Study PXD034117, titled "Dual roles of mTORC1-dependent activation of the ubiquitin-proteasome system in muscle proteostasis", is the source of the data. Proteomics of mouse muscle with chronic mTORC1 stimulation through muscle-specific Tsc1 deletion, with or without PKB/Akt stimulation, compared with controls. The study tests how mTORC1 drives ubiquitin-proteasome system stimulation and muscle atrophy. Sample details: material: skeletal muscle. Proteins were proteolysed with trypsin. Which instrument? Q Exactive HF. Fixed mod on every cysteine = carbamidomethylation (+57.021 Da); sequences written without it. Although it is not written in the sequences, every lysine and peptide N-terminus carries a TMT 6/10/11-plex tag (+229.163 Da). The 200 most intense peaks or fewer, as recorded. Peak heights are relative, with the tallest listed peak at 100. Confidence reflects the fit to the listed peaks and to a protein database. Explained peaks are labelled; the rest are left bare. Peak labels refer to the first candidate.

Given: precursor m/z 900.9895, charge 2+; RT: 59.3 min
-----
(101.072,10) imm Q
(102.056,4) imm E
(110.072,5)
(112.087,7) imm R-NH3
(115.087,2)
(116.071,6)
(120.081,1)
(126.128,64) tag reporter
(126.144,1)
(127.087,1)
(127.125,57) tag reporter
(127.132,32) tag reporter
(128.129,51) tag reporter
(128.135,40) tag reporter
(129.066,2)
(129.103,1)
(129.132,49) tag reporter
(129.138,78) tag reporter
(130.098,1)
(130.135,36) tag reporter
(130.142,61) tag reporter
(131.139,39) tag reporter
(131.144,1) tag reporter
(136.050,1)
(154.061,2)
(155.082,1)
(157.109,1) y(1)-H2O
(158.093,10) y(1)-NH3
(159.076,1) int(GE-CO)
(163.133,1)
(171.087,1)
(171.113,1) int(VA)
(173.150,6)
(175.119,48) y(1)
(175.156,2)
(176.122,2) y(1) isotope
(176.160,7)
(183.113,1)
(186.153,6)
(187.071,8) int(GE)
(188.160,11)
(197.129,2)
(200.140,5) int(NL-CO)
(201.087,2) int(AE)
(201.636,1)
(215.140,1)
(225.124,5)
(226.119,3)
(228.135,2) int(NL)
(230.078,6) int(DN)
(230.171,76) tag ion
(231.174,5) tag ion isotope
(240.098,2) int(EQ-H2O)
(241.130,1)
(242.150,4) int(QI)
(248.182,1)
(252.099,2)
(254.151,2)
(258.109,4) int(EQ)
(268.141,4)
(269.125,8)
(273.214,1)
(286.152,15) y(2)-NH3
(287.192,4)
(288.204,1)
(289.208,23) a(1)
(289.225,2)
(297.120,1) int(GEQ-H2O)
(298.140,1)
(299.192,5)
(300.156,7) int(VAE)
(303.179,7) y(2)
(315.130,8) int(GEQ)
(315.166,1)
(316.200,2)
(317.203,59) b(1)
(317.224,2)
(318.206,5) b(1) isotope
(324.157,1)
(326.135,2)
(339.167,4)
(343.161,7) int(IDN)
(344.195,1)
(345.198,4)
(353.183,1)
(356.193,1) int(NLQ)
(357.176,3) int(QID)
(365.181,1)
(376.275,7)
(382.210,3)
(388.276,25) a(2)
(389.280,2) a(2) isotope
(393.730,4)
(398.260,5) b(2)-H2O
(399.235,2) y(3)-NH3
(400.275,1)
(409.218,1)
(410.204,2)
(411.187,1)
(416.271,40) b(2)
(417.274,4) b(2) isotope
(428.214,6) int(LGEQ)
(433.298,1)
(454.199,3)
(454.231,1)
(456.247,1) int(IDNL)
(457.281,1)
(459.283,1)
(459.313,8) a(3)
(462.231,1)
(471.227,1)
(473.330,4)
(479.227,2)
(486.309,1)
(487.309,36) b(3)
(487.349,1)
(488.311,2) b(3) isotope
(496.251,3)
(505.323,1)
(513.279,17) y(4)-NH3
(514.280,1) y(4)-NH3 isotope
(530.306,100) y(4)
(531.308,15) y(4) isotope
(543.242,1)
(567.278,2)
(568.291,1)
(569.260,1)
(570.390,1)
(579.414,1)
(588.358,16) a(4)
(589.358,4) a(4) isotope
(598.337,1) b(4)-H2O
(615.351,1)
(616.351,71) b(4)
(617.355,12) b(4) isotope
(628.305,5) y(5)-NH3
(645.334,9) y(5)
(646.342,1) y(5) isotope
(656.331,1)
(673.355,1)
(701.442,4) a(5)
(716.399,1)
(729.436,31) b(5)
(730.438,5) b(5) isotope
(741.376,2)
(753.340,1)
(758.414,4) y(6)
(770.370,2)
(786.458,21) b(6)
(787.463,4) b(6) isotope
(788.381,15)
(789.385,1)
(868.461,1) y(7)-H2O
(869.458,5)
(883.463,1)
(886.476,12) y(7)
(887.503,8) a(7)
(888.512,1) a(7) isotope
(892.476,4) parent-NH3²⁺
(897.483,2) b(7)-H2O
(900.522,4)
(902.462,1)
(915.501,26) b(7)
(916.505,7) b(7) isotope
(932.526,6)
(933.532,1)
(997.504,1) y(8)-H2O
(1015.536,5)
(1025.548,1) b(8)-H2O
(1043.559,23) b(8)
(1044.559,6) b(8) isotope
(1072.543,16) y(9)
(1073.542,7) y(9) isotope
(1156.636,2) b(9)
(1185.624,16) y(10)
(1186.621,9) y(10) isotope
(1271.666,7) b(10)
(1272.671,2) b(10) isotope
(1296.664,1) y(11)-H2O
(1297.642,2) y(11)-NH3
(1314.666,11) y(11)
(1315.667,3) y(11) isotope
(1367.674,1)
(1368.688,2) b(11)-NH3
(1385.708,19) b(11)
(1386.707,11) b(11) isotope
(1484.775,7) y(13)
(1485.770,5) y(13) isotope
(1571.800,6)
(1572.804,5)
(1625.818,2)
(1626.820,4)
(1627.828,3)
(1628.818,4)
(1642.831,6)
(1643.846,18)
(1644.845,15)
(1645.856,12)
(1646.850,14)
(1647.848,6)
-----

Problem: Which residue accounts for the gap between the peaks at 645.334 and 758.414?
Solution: Taking the difference yields 113.080, in agreement with leucine or isoleucine (L/I), residue mass 113.084.

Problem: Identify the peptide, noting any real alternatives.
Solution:
#1 SVAELGEQIDNLQR - 0.99

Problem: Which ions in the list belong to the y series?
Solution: y1, y2, y4, y5, y6, y7, y9, y10, y11 and y13.

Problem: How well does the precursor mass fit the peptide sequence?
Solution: theoretical_mz=900.9863; error=+3.6 ppm.

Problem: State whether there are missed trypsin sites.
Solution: No site was missed.